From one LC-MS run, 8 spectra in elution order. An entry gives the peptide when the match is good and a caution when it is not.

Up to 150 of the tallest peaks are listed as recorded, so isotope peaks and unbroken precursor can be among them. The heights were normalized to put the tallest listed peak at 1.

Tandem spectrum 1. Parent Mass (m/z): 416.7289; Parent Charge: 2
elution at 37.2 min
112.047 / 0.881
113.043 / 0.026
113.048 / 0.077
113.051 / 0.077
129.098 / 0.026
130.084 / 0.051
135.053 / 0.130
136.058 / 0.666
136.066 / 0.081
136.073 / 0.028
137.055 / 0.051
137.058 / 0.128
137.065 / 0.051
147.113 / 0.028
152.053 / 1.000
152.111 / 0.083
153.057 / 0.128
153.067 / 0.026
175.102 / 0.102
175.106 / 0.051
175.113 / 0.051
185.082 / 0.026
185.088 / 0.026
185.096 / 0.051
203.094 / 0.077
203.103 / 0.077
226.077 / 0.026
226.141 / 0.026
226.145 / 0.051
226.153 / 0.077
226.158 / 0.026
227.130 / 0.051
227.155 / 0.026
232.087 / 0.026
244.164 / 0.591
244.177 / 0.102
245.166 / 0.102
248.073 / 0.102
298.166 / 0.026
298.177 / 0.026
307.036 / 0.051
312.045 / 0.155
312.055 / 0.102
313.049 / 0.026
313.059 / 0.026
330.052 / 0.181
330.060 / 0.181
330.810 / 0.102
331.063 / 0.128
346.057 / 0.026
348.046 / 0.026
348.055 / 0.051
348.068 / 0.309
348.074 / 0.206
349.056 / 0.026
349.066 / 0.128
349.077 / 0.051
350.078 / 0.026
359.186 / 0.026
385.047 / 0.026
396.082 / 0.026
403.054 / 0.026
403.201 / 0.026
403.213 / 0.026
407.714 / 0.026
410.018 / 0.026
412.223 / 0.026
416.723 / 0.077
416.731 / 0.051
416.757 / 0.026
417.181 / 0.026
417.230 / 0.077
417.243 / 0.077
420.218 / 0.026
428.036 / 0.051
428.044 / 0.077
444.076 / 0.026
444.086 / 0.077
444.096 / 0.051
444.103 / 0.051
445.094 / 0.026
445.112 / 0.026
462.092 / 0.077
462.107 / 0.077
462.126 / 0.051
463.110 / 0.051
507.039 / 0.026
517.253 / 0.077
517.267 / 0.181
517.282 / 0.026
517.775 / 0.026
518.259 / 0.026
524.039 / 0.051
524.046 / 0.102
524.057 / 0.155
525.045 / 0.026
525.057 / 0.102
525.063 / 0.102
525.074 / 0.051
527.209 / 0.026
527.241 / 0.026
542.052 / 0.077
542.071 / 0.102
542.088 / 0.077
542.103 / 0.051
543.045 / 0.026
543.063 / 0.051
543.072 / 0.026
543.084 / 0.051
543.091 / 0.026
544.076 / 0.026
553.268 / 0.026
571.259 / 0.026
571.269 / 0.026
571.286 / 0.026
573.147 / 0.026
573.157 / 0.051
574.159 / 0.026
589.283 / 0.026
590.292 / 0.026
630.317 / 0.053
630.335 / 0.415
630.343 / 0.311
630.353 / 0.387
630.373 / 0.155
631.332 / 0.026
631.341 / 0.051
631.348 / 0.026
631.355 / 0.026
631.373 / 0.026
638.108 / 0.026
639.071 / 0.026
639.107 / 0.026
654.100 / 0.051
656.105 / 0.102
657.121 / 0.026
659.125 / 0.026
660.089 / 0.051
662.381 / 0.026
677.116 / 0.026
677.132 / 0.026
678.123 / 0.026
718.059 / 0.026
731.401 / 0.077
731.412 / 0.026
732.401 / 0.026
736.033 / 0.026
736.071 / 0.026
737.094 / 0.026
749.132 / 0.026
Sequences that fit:
* TTLSADPK [very strong]
Calculated mass: 831.4338 Da | Error: +11.3 ppm | Share of listed intensity explained: 16% | Observed mass: 831.443 Da
Peaks accounted for: 244.164 is y2+; 630.343 is y6+; 517.267 is y5+; 245.166 is y2+ isotope; 203.103 is b2+; 226.153 is y2-H2O+; 416.723 is precursor++; 731.401 is y7+; 130.084 is y1-NH3+; 175.106 is a2+; 185.096 is b2-H2O+; 147.113 is y1+; 227.155 is y2-H2O+ isotope; 298.177 is b3-H2O+; 359.186 is y3+; 403.213 is b4+; 407.714 is precursor-H2O++; 412.223 is y4-H2O+; 571.269 is b6-H2O+; 589.283 is b6+; 732.401 is y7+ isotope

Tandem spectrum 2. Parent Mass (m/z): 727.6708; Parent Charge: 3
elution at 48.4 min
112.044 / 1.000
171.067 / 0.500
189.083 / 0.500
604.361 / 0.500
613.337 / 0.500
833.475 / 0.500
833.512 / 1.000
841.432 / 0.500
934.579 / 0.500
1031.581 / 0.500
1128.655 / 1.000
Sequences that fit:
* SEGGGGGGETS(ph)PPPTGATATAITK [weak]
* S(ph)EGGGGGGETSPPPTGATATAITK [very weak]
* SEGGGGGGET(ph)SPPPTGATATAITK [very weak]
The fragments leave the site open.
Observed mass: 2179.991 Da
Peaks accounted for, taking the likeliest candidate: 604.361 is y6+; 613.337 is y13++; 833.475 is y9+; 1031.581 is y11+

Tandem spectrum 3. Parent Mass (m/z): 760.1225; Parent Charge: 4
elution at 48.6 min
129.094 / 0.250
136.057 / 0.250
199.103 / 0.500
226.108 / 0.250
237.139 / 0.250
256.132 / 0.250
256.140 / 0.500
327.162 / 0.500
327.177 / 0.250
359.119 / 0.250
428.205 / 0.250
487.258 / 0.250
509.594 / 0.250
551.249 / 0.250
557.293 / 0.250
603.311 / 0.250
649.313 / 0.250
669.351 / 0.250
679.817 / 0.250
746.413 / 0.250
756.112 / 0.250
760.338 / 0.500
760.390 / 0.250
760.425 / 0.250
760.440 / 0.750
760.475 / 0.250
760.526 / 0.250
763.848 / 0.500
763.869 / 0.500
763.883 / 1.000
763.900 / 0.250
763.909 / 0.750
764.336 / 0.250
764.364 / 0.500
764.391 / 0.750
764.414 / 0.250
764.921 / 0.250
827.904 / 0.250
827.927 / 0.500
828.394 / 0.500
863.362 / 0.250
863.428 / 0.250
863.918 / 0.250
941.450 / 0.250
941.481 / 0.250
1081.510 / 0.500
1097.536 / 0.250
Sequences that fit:
* TPGAPPRS(ph)PAGTAAAGAPASSPEPSMRPGTGR [strong]
Calculated mass: 3036.4237 Da | Error: +12.2 ppm | Share of listed intensity explained: 18% | Observed mass: 3036.461 Da
Peaks accounted for: 327.162 is b4+; 763.869 is y15++; 256.132 is b3+; 487.258 is y5+; 509.594 is y15+++; 679.817 is y13++; 827.904 is y17++; 863.428 is y18++; 941.450 is y9-NH3+; 1097.536 is y24++

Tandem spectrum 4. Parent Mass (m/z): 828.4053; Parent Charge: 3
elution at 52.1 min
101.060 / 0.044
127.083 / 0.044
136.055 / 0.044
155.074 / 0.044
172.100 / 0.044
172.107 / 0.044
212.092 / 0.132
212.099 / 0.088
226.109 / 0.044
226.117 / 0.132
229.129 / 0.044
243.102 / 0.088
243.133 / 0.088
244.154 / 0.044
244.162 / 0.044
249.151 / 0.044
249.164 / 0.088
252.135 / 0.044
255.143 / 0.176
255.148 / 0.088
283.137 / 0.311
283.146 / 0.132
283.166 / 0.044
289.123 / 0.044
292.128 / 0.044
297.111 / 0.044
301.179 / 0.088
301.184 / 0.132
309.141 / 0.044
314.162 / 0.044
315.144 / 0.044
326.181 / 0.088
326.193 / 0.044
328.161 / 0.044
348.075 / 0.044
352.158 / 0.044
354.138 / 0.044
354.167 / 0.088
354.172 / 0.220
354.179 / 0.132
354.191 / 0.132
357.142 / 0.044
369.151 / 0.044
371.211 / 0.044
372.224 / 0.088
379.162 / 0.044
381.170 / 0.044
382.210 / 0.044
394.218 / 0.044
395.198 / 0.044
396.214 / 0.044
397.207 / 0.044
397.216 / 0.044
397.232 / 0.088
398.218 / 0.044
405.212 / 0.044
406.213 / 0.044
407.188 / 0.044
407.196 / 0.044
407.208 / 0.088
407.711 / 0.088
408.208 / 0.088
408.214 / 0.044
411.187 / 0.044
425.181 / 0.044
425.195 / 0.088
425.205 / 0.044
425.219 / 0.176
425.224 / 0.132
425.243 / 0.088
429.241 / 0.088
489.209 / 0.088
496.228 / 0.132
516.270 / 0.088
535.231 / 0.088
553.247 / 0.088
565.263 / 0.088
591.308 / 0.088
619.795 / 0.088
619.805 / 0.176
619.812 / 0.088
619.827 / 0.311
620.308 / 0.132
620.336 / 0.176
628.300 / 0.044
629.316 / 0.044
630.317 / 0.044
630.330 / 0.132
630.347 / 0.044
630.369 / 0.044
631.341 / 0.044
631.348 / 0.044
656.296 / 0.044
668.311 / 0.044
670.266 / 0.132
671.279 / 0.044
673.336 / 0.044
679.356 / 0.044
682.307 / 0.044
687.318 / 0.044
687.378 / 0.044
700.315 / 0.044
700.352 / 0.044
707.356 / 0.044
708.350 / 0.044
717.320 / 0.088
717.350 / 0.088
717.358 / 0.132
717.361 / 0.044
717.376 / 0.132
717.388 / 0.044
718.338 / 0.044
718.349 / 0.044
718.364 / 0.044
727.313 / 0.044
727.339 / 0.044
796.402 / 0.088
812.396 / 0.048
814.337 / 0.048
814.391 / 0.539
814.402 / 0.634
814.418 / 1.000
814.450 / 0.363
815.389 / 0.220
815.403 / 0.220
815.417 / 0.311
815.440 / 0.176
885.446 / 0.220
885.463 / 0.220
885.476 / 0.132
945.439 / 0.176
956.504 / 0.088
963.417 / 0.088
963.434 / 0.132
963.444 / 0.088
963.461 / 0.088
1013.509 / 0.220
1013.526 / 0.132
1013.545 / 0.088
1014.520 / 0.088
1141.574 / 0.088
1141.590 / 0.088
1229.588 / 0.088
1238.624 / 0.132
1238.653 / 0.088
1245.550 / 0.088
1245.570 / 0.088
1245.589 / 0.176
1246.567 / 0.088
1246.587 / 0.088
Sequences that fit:
* LYQGGAGAGGMPGGAPGAGAAPSGGSGAGPK [strong]
Calculated mass: 2482.1659 Da | Error: +11.3 ppm | Share of listed intensity explained: 27% | Observed mass: 2482.194 Da
Peaks accounted for: 814.402 is y10+; 814.391 is b10-H2O+; 885.446 is y11+; 1013.509 is y13+; 945.439 is b11-H2O+; 226.117 is int. GAP; 301.184 is y3+; 354.179 is int. PGAGA; 620.308 is y16++ isotope; 630.330 is y8+; 963.434 is b11+; 1238.624 is y16+; 249.164 is a2+; 372.224 is y4+; 407.711 is y10++; 429.241 is y5+; 516.270 is y6+; 619.812 is y16++; 717.350 is y9+; 796.402 is y10-H2O+; 1014.520 is y13+ isotope; 1141.574 is y15+; 1245.570 is b15+; 1246.567 is b15+ isotope; 244.162 is y2+; 405.212 is b3+; 408.214 is y10++ isotope; 629.316 is b7-H2O+; 700.315 is y9-NH3+; 700.352 is b8-H2O+

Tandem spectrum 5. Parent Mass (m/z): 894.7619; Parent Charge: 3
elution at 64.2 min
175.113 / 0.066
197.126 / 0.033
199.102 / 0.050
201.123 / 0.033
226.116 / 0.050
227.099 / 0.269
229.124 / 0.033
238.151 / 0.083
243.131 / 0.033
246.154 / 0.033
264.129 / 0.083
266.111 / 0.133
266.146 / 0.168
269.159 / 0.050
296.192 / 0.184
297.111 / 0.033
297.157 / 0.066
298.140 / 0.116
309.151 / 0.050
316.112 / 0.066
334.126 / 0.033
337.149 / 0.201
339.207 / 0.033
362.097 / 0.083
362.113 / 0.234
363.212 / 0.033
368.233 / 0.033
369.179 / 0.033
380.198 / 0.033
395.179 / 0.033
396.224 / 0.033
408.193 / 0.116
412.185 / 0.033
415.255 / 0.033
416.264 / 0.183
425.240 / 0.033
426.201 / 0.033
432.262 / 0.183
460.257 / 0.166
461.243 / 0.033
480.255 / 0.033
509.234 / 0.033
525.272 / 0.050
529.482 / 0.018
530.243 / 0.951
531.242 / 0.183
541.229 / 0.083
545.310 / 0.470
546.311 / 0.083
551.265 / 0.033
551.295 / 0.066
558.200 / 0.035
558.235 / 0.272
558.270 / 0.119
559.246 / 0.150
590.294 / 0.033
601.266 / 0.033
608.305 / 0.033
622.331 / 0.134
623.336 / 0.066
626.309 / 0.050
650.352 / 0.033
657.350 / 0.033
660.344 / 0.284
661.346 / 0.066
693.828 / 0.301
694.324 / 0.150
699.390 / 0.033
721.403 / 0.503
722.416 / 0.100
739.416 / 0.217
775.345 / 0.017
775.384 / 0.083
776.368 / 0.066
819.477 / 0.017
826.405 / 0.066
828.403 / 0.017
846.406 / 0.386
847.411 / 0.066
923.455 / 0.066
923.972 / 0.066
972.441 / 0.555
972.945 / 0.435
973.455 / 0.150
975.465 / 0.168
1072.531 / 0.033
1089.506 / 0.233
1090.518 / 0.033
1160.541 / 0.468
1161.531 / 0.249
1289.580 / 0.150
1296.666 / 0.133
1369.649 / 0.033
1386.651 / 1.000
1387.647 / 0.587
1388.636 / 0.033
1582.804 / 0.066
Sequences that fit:
* VTIEGPAAPPS(ph)PVPEANEADDEAVAR [strong]
Calculated mass: 2681.2222 Da | Error: +15.5 ppm | Share of listed intensity explained: 59% | Observed mass: 2681.264 Da
Peaks accounted for: 1386.651 is y13+; 1387.647 is y13+ isotope; 972.441 is y18++; 721.403 is b8-H2O+; 545.310 is y5+; 1160.541 is y11+; 972.945 is y18++ isotope; 846.406 is y8+; 693.828 is y13++; 660.344 is y6+; 558.235 is int. PPS(ph)PV; 362.113 is int. PPS(ph); 1089.506 is y10+; 739.416 is b8+; 296.192 is b3-H2O+; 416.264 is y4+; 975.465 is y9+; 694.324 is y13++ isotope; 973.455 is y18++ 2nd isotope; 1289.580 is y12+; 541.229 is int. PEANE; 546.311 is y5+ isotope; 297.157 is int. GPAA; 661.346 is y6+ isotope; 826.405 is y16-H3PO4++; 847.411 is y8+ isotope; 923.455 is y18-H3PO4++; 201.123 is b2+; 246.154 is y2+; 412.185 is int. PEAN; 425.240 is b4-H2O+; 650.352 is b7-H2O+; 1090.518 is y10+ isotope; 775.345 is y7+; 828.403 is y8-H2O+

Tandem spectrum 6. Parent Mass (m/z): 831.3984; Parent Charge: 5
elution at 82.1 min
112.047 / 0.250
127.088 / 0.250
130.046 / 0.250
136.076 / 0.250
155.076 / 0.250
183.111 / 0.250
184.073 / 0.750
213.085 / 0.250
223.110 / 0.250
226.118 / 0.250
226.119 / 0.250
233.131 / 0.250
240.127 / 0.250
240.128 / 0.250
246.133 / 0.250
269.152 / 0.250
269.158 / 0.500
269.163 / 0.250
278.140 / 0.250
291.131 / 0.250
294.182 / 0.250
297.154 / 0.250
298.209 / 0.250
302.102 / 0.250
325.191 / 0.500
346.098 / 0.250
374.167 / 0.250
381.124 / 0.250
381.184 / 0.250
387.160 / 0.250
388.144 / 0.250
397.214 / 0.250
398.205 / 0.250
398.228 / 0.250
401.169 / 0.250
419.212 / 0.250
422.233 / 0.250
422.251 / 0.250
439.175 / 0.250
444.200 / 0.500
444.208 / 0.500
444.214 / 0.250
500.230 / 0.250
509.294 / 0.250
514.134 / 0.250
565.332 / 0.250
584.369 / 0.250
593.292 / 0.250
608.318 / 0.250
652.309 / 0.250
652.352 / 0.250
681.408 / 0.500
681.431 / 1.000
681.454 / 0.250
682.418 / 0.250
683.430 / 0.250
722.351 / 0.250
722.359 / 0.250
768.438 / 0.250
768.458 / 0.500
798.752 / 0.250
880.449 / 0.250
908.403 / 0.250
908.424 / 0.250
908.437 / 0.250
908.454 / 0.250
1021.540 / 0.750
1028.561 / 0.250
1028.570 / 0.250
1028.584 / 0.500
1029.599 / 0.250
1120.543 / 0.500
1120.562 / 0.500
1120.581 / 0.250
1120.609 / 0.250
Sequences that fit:
* DGEVVDGDEDDDEDVSYAPVPLGEPGAVGPEPYSPPVQIK [weak]
Observed mass: 4151.956 Da
Peaks accounted for: 681.431 is y6+; 768.458 is y7+; 1028.584 is y9+; 136.076 is immonium Y; 302.102 is b3+; 401.169 is b4+; 500.230 is b5+; 584.369 is y5+

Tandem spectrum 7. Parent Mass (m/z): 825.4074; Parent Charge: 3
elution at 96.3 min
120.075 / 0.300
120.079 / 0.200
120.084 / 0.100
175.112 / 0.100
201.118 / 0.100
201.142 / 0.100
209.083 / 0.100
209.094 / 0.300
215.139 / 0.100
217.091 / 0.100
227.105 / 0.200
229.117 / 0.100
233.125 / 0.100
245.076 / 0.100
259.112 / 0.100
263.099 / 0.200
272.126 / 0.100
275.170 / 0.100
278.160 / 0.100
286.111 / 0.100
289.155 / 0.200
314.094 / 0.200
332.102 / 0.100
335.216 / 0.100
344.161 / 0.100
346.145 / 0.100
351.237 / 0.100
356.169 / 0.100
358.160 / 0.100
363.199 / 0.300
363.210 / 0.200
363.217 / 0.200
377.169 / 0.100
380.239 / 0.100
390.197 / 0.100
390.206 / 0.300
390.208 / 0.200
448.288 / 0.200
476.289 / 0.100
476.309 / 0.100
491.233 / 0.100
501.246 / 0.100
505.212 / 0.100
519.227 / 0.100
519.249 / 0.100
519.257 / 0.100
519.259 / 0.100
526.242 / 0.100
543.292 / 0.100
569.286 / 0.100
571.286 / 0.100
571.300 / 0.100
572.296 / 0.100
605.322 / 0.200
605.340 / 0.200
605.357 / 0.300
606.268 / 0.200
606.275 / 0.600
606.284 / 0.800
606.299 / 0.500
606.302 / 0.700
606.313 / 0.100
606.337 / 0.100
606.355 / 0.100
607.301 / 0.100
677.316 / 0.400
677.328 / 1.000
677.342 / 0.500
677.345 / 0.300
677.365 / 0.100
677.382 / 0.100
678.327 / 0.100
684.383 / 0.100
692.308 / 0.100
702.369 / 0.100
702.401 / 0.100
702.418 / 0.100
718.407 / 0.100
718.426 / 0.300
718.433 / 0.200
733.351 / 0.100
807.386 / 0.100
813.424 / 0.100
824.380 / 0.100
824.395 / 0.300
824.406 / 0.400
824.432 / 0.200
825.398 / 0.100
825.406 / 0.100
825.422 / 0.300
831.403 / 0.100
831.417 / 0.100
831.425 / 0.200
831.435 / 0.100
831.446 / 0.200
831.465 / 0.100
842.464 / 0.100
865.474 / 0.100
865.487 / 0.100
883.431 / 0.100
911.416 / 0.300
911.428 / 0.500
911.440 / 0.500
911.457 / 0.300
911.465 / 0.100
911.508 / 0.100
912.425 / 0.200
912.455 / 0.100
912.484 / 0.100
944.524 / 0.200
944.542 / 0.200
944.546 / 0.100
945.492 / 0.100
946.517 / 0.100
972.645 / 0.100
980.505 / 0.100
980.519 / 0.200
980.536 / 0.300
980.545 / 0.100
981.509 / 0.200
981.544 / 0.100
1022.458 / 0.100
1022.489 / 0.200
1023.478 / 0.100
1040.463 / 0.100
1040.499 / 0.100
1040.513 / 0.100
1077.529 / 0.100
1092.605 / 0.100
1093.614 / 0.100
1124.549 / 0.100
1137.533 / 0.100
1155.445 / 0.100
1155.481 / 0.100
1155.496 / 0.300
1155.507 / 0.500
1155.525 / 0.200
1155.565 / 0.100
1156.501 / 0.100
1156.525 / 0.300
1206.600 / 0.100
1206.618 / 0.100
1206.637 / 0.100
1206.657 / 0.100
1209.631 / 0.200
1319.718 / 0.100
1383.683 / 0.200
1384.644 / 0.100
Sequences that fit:
* EPPPPALELFDLDESFASETNR [very strong]
Calculated mass: 2473.1649 Da | Error: +14.3 ppm | Share of listed intensity explained: 17% | Observed mass: 2473.200 Da
Peaks accounted for: 606.284 is y5+; 677.316 is y6+; 209.094 is b2-H2O+; 911.416 is y8+; 1155.496 is y10+; 120.079 is immonium F; 227.105 is b2+; 390.208 is y3+; 831.425 is b8+; 944.524 is b9+; 501.246 is y4-H2O+; 519.249 is y4+; 571.286 is b6-H2O+; 684.383 is b7-H2O+; 692.308 is y12++; 702.369 is b7+; 813.424 is b8-H2O+; 825.398 is precursor+++; 1022.458 is y9-H2O+; 1040.463 is y9+; 1124.549 is y20++; 1206.600 is b11+

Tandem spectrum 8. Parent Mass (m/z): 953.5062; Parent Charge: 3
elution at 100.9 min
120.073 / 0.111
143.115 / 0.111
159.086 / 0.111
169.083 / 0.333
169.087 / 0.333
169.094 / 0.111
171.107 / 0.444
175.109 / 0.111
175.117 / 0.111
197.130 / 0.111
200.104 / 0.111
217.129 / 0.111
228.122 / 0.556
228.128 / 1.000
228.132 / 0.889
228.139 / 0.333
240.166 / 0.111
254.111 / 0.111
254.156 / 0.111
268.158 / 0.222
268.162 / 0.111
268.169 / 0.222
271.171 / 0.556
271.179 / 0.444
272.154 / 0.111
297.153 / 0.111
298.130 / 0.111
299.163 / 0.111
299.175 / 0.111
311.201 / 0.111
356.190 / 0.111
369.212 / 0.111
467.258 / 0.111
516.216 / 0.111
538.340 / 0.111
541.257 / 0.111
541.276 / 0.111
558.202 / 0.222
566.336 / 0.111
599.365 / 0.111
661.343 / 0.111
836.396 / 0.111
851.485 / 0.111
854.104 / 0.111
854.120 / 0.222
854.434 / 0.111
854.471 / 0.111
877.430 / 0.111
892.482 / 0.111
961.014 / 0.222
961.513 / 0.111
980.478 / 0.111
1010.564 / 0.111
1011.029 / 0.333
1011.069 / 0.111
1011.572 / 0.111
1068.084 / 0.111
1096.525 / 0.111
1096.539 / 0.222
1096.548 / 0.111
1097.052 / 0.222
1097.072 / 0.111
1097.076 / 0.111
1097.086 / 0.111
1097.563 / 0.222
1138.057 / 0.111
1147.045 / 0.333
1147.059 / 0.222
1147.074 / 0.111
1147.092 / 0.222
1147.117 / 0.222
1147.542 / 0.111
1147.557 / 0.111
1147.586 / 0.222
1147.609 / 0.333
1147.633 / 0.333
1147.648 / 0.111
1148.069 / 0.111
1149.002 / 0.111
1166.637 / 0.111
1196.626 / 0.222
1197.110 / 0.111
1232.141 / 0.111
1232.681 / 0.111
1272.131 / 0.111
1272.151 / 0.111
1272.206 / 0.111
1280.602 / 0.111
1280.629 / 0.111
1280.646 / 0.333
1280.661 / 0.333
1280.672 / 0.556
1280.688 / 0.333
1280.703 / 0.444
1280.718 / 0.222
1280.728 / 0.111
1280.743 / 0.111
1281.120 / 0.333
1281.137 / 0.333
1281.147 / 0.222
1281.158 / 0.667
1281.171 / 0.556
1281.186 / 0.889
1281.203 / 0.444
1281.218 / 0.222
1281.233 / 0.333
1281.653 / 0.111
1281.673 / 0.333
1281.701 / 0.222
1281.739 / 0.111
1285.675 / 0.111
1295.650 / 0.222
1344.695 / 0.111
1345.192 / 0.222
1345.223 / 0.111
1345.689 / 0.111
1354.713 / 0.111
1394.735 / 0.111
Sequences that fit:
* VAGAPAVTGDVAALRDVWEETSFVLER [strong]
Calculated mass: 2857.4610 Da | Error: +12.5 ppm | Share of listed intensity explained: 17% | Observed mass: 2857.497 Da
Peaks accounted for: 228.132 is b3+; 271.179 is a4+; 1280.661 is y23++; 961.014 is y16++; 1097.052 is y19++ isotope; 1196.626 is y21++; 1295.650 is y10+; 1345.192 is y25++ isotope; 175.117 is y1+; 299.175 is b4+; 467.258 is b6+; 538.340 is a7+; 566.336 is b7+; 961.513 is y16++ isotope; 1096.548 is y19++; 1138.057 is y20-H2O++; 1147.074 is y20++; 1232.141 is y22++; 1272.151 is y23-NH3++; 1344.695 is y25++; 1345.689 is y25++ 2nd isotope

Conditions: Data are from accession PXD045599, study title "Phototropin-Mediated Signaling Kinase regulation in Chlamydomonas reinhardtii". Sample organism: Chlamydomonas reinhardtii. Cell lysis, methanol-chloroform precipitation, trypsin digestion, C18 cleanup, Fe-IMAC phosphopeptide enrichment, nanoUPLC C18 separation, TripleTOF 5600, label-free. The digestion used trypsin. Tandem mass spectra were obtained on TripleTOF 5600.